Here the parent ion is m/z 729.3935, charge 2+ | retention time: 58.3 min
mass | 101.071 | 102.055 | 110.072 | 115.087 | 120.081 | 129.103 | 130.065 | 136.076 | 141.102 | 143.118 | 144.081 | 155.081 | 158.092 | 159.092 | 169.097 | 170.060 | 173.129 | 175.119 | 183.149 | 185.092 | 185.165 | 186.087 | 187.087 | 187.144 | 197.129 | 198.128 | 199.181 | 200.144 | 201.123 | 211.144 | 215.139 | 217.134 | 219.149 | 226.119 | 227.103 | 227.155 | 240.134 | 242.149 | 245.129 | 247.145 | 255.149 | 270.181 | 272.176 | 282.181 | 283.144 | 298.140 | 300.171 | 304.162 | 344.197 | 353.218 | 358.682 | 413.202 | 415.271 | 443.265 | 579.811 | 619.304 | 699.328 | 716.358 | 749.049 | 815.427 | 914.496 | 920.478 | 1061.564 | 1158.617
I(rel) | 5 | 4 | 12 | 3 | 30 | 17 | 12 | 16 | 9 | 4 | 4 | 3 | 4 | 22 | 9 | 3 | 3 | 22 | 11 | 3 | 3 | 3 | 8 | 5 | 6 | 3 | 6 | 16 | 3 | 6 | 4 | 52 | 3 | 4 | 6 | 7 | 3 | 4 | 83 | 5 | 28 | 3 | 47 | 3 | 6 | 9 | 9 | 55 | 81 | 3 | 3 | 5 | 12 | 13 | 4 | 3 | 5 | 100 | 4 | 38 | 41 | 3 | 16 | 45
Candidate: WLPFVVPSLDER
Estimated probability: 99%
Other candidates: none found
Modified residues: none; Formula: C70H104N16O18; Precursor mass error: +0.7 ppm; Matched intensity: 75%; Bonds covered: 8 of 11; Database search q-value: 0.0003; Neutral mass: 1456.772 Da; Stretches of unproven order: W1-L2, S8-D10
Annotation: 102.055 -> immonium E, 120.081 -> immonium F, 158.092 -> y1-NH3, 159.092 -> immonium W, 173.129 -> internal SL-CO, 175.119 -> y1, 183.149 -> internal LP-CO, 185.092 -> internal PS, 197.129 -> internal VP, 201.123 -> internal SL, 211.144 -> internal LP, 217.134 -> internal PF-CO, 219.149 -> internal FV-CO, 245.129 -> internal PF, 247.145 -> internal FV, 272.176 -> a2, 300.171 -> b2, 304.162 -> y2, 344.197 -> internal PFV, 358.682 -> y6++, 413.202 -> internal PSLD, 443.265 -> internal PFVV, 579.811 -> y10++, 619.304 -> y5, 699.328 -> y6-NH3, 716.358 -> y6, 815.427 -> y7, 914.496 -> y8, 1061.564 -> y9, 1158.617 -> y10

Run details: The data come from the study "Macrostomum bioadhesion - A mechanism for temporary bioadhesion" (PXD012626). The sample is from Macrostomum lignano. Sample details: strain: DV1. The sample was digested using trypsin. Fragmentation was carried out by HCD, with Q Exactive as the instrument.